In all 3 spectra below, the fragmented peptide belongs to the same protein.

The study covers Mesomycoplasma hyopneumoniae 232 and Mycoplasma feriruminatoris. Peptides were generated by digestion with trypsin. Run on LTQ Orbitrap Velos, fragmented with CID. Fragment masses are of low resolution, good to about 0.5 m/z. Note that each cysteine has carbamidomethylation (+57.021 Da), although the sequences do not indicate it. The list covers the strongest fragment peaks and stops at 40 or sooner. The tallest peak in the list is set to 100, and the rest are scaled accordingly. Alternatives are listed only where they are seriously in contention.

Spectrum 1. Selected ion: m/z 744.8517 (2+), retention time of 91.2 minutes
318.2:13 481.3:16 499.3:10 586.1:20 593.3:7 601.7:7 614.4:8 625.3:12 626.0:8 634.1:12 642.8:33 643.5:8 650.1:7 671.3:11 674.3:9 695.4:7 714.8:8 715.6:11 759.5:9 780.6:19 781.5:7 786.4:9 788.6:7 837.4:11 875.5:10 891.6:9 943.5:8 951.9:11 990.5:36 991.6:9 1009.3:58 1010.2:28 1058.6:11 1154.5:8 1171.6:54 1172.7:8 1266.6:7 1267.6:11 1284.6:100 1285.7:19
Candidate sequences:
1) NSPSIDSNQDLLW - firm, 99%
Annotated peaks: 318.2 [y2], 674.3 [y5], 788.6 [y6], 875.5 [y7], 990.5 [y8], 499.3 [b5], 614.4 [b6], 943.5 [b9], 1058.6 [b10], 1171.6 [b11], 1284.6 [b12], 481.3 [b5-H2O], 1154.5 [b11-NH3], 1266.6 [b12-H2O], 1267.6 [b12-NH3], 991.6 [y8+i], 1172.7 [b11+i], 1285.7 [b12+i]

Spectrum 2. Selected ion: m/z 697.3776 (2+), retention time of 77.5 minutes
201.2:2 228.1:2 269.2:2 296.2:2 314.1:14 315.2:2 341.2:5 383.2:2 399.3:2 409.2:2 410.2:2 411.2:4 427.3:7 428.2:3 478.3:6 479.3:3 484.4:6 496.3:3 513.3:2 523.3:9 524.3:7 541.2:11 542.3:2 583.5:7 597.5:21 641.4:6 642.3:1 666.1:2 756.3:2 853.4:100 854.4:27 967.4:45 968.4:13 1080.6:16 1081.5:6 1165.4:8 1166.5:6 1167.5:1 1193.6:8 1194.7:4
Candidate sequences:
1) TVILNPDYGFVR - firm, 99%
Annotated peaks: 478.3 [y4], 641.4 [y5], 756.3 [y6], 853.4 [y7], 967.4 [y8], 484.4 [y8^2], 1080.6 [y9], 1193.6 [y10], 597.5 [y10^2], 201.2 [b2], 314.1 [b3], 427.3 [b4], 541.2 [b5], 296.2 [b3-H2O], 409.2 [b4-H2O], 523.3 [b5-H2O], 399.3 [a4], 513.3 [a5], 479.3 [y4+i], 542.3 [b5+i], 642.3 [y5+i], 854.4 [y7+i], 968.4 [y8+i], 1081.5 [y9+i], 1194.7 [y10+i]

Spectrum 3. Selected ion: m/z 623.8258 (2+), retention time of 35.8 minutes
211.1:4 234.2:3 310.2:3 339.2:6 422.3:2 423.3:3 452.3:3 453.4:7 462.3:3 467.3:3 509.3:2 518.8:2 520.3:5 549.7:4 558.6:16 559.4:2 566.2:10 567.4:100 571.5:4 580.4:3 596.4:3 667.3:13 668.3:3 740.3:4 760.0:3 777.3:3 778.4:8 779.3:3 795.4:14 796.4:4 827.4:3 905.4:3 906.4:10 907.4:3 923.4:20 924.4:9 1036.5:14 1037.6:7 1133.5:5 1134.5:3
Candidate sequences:
1) IPIQQTGSGMSK - firm, 99%
Annotated peaks: 234.2 [y2], 422.3 [y4], 509.3 [y5], 566.2 [y6], 667.3 [y7], 795.4 [y8], 923.4 [y9], 462.3 [y9^2], 1036.5 [y10], 518.8 [y10^2], 1133.5 [y11], 567.4 [y11^2], 211.1 [b2], 452.3 [b4], 580.4 [b5], 777.3 [y8-H2O], 778.4 [y8-NH3], 905.4 [y9-H2O], 906.4 [y9-NH3], 668.3 [y7+i], 779.3 [y8-NH3+i], 796.4 [y8+i], 907.4 [y9-NH3+i], 924.4 [y9+i], 1037.6 [y10+i], 1134.5 [y11+i]

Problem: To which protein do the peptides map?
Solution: Protein translocase subunit SecY (secY, Q601J5, Mesomycoplasma hyopneumoniae).

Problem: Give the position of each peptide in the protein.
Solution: TVILNPDYGFVR (148-159), IPIQQTGSGMSK (262-273), NSPSIDSNQDLLW (461-473).

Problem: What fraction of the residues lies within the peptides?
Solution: 8% (37 of 473 residues).